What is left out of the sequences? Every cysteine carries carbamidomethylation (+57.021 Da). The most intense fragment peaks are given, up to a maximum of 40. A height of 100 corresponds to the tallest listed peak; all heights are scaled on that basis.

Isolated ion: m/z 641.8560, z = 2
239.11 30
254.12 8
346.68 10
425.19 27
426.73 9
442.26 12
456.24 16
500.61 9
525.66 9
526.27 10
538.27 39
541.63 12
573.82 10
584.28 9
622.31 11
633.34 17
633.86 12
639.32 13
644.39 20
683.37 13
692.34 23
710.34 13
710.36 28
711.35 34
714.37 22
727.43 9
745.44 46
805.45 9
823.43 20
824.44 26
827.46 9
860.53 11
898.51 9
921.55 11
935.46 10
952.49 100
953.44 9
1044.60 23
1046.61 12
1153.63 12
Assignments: nothing assigned
Sequence: no peptide assigned
Measured neutral mass: 1281.697 Da

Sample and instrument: Recorded for this sample: organism: Macaca fascicularis; material: sperm. Proteolysis was carried out with trypsin. The instrument used was timsTOF Pro.